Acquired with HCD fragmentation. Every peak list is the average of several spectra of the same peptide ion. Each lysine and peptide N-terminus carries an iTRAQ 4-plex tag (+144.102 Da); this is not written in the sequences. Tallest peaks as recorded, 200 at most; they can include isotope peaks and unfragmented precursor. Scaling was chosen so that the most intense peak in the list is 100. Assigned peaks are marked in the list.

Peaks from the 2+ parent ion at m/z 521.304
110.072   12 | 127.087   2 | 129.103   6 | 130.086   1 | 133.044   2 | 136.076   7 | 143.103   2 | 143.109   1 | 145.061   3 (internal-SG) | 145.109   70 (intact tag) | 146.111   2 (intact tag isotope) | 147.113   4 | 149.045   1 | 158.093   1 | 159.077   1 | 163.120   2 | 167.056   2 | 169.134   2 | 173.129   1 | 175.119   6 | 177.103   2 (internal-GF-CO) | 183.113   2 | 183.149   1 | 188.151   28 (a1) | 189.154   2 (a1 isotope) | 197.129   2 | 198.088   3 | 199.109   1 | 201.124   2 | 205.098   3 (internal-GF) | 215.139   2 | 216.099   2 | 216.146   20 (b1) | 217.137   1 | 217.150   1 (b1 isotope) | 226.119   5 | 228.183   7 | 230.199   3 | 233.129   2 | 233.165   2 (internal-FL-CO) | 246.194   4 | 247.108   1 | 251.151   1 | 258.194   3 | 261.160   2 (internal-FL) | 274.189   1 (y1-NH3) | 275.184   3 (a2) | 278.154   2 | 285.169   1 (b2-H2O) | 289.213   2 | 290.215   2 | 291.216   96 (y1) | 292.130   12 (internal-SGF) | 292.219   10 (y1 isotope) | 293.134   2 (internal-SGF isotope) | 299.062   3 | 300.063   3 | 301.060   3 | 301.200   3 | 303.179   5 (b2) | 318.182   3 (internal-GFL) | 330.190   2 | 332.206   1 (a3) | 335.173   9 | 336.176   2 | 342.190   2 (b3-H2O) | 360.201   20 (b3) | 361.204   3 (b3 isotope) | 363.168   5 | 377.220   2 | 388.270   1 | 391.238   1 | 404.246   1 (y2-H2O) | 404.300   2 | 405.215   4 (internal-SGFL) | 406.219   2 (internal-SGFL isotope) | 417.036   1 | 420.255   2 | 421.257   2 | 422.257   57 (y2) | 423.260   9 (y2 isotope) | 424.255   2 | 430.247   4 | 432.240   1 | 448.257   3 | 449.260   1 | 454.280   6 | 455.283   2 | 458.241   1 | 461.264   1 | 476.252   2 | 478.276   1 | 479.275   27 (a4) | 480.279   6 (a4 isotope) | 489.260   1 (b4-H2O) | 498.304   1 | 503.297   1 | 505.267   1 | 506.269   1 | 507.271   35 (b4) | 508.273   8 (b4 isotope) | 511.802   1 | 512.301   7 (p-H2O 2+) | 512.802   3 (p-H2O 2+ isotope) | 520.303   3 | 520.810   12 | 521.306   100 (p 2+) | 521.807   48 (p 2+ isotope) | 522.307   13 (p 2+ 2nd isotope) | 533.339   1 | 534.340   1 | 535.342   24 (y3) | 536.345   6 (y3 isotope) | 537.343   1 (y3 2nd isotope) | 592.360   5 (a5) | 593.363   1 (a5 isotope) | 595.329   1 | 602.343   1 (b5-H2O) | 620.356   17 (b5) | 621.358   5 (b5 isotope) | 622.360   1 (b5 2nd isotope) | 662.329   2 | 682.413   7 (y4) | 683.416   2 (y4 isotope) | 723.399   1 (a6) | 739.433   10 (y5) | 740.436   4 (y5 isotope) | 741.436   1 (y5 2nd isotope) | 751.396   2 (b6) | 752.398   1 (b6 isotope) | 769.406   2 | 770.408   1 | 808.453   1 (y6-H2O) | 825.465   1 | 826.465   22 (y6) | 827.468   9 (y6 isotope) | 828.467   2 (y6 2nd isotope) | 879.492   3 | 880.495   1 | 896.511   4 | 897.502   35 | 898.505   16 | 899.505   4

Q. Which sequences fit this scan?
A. ASGFLMK
Estimated confidence: firm, 99%

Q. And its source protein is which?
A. Phosphoglycerate kinase (PGK, P27362), residues 184 to 190.

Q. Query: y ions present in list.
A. y1, y2, y3, y4, y5 and y6.

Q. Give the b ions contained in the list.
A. b1, b2, b3, b4, b5 and b6.